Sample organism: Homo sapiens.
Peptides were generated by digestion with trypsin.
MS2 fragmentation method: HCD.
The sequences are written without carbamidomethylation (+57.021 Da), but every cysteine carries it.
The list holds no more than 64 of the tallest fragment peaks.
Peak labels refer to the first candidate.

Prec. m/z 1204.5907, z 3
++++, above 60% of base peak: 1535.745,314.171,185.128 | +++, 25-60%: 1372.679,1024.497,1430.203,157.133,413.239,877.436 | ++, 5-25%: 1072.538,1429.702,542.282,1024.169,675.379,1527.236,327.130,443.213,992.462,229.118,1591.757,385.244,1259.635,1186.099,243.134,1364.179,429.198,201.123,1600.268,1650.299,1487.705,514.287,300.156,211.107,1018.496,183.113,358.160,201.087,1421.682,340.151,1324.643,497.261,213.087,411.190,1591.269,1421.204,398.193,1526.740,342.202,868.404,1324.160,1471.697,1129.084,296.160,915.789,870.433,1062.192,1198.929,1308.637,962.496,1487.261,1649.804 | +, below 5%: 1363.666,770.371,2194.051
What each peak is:
- y6, 675.379
- y8, 877.436
- y9, 992.462
- y13++, 770.371
- y15++, 870.433
- y17++, 962.496
- y19++, 1072.538
- y20++, 1129.084
- y21++, 1186.099
- y22++, 1259.635
- y23++, 1324.160
- y24++, 1372.679
- y25++, 1429.702
- y27++, 1535.745
- y28++, 1600.268
- y29++, 1649.804
- b2, 185.128
- b3, 314.171
- b4, 413.239
- b5, 542.282
- b8, 868.404
- y24-H2O++, 1363.666
- y24-NH3++, 1364.179
- y25-NH3++, 1421.204
- y27-H2O++, 1526.740
- y27-NH3++, 1527.236
- y28-H2O++, 1591.269
- y28-NH3++, 1591.757
- b3-H2O, 296.160
- a2, 157.133
- a4, 385.244
- a5, 514.287
- p-NH3+++, 1198.929
- internal-TV-H2O, 183.113
- internal-TV, 201.123
- internal-EV-H2O, 211.107
- internal-PD, 213.087
- internal-EV, 229.118
- internal-LE, 243.134
- internal-PDN, 327.130
- internal-EVE-H2O, 340.151
- internal-LEV, 342.202
- internal-EVE, 358.160
- y25++ iso1, 1430.203
- y29++ iso1, 1650.299
Peptide candidates:
  ALEVEPDNPEFNIGYAITVYRLDDSDREGSVK, very high, 99%
Mods: none; Elemental formula: C158H243N41O56; Theoretical neutral mass: 3610.7427 Da; Mass error: +2.1 ppm; Bond coverage: 17 of 31; Protein match: Interferon-induced protein with tetratricopeptide repeats 5 (IFIT5, Q13325); Protein's organism: Homo sapiens; Neutral mass: 3610.750 Da